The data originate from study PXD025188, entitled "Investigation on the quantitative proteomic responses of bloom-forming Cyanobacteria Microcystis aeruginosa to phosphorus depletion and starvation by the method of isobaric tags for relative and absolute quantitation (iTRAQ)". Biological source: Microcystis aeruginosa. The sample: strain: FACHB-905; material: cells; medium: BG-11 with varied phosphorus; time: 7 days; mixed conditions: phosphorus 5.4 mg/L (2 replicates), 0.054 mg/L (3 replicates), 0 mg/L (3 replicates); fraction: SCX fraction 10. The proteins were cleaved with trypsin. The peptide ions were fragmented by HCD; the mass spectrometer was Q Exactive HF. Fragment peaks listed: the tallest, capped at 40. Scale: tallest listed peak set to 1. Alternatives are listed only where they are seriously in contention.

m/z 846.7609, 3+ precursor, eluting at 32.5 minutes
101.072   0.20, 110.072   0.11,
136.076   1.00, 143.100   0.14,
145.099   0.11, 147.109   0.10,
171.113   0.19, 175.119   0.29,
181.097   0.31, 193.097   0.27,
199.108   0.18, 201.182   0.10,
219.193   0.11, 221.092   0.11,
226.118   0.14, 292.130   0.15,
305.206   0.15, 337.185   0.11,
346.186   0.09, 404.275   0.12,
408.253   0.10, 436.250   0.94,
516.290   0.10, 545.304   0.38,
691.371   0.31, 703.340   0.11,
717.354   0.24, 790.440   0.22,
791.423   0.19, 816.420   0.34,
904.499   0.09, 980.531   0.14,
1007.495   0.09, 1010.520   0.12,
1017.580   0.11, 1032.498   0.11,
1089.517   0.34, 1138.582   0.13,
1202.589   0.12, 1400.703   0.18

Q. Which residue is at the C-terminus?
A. It is arginine (R).

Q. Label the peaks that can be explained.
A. 175.119 y1 +R, 545.304 y4 +LQE, 717.354 y6 +GD, 816.420 y7 +V, 1032.498 y9 +TD, 1089.517 y10 +G, 1202.589 y11 +L, 1400.703 y13 +PT, 436.250 b1 +[+304.2054]-M, 691.371 b4 +PSA, 790.440 b5 +V, 1010.520 b7 +GY, 1138.582 b8 +Q, 408.253 a1, 171.113 internal-AV, 181.097 internal-PT-H2O, 193.097 internal-GY-CO, 199.108 internal-PT, 221.092 internal-GY, 226.118 internal-QP, 292.130 internal-YQ, 101.072 imm Q, 136.076 imm Y

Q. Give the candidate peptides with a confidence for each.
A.
  [+304.2054]-MPSAVGYQPTLGTDVGDLQER (confidence 99%)

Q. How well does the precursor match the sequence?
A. Taking 846.7652 as the calculated m/z, the error equals -5.1 ppm.

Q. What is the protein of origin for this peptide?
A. ATP synthase subunit beta (atpD, B0JFM7), residues 281 to 301.

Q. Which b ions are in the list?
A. b1, b4, b5, b7 and b8.